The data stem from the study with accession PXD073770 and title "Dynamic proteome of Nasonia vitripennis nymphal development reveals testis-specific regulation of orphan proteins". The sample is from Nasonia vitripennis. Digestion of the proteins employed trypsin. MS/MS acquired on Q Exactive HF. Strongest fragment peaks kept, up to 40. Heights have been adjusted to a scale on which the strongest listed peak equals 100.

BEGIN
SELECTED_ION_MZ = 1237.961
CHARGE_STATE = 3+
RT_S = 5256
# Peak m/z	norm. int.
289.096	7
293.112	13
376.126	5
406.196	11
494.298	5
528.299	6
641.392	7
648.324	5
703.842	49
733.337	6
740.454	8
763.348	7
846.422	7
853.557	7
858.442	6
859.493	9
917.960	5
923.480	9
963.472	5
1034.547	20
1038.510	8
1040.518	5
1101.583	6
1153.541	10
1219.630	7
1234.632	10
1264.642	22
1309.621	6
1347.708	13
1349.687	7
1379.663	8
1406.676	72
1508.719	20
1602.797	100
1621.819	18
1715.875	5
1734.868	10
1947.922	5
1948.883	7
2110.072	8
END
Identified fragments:
ion	m/z
internal C[Carbamidomethyl]GA	289.10
b(2)	293.11
internal SC[Carbamidomethyl]GA	376.13
b(3)	406.20
b(5)	648.32
y(14)^2	703.84
b(6)	763.35
b(14)-NH3^2	846.42
y(17)^2	858.44
y(9)	923.48
b(16)^2	963.47
y(10)	1038.51
b(9)	1101.58
y(11)	1153.54
b(10)	1264.64
y(13)	1309.62
y(14)	1406.68
y(16)	1602.80
y(17)	1715.88
Proposed peptides:
  EYILEDPKLYPFLSC[Carbamidomethyl]GALPVPGVDDAAEFASTVK, probability 0.90
Modifications: carbamidomethylation on C15; Chemical formula: C171H259N37O53S; Calculated monoisotopic mass: 3710.8430 Da; Matched intensity: 65%; Bond coverage: 14 of 33; Observed mass: 3710.861 Da; Order not fixed by the main ion series: E1-Y2, L4-E5, P7-L9, P11-G16, P19-V20, G22-V23, A26-K34